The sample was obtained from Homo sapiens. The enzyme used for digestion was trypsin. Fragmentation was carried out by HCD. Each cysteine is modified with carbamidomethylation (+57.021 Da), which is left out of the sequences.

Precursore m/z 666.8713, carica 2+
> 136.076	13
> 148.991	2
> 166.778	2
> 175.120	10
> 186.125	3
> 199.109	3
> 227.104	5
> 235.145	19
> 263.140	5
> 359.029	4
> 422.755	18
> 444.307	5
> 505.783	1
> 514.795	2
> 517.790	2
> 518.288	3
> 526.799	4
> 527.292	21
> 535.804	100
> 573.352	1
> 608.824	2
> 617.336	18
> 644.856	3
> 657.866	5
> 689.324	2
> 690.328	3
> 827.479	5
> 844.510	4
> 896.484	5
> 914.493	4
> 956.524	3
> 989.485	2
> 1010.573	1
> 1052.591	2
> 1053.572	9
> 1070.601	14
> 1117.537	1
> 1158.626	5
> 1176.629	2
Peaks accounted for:
- y1 +R, 175.120
- y3 +LR, 444.307
- y4 +E, 573.352
- y7 +GTL, 844.510
- y7²⁺, 422.755
- y9 +PE, 1070.601
- y9²⁺, 535.804
- y10²⁺ +Y, 617.336
- b2 +VY, 263.140
- b10, 1158.626
- y7-NH3, 827.479
- y8-NH3, 956.524
- y9-H2O, 1052.591
- y9-NH3, 1053.572
- y9-H2O²⁺, 526.799
- y9-NH3²⁺, 527.292
- y10-NH3²⁺, 608.824
- a2, 235.145
- precursor-H2O²⁺, 657.866
- PE-CO internal, 199.109
- PE internal, 227.104
- imm. Y, 136.076
Shortlist:
  VYPEGTLELRR (99%)
Formula: C59H97N17O18
Precursor mass error: +6.2 ppm
Explained intensity: 87%
Cleavages seen: 6 of 10
Source protein: Leucine-rich repeat neuronal protein 2 (LRRN2, O75325)
Position in protein: 476-486
Residues the ladder does not order: P3-E4, G5-L7, L9-R10